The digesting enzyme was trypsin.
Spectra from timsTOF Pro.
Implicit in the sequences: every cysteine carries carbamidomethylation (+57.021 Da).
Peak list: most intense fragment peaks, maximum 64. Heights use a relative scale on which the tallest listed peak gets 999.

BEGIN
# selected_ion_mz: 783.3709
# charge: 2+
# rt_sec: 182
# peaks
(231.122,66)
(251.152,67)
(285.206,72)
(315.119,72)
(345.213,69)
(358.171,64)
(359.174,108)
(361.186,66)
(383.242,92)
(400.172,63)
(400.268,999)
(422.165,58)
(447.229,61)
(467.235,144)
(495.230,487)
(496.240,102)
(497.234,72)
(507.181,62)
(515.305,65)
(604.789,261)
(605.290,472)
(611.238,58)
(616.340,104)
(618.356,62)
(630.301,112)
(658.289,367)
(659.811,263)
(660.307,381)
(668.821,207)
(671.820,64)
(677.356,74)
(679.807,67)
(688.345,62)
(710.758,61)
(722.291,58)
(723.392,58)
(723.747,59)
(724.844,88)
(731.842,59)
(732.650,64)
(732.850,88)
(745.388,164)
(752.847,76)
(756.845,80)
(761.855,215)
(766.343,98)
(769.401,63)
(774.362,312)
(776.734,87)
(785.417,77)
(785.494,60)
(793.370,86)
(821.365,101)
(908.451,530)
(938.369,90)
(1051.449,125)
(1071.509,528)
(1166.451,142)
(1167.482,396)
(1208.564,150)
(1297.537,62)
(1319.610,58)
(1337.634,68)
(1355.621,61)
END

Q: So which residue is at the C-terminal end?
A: Arginine, written R.

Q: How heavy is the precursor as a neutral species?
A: 1564.727 Da, the result of (m/z minus 1.00728) times 2.

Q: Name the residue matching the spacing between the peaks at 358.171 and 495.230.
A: The residue mass of histidine (H) is 137.059, which matches the gap of 137.059.

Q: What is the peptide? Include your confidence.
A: TQQHYYETDPKR
P(correct): 0.99

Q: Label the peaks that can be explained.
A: y3 at 400.268, y5 at 616.340, y6 at 745.388, y7 at 908.451, y8 at 1071.509, y9 at 1208.564, y9 2+ at 604.789, y10 2+ at 668.821, y11 2+ at 732.850, b3 at 358.171, b4 at 495.230, b5 at 658.289, b6 at 821.365, b8 at 1051.449, y2-H2O at 285.206, y3-NH3 at 383.242, y10-NH3 at 1319.610, y10-H2O 2+ at 659.811, y10-NH3 2+ at 660.307, a4 at 467.235, a5 at 630.301, p-H2O 2+ at 774.362

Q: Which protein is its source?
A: Alpha-1,4 glucan phosphorylase (EDS130_LOCUS12341, A0A814D953, Adineta ricciae), residues 76 to 87; it is shared, with other genes numbering 5.

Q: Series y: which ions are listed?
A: y3, y5, y6, y7, y8, y9, y10 and y11.

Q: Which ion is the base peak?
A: Ion: y3. m/z: 400.268. Corresponds to the last 3 residues (PKR), charge 1+.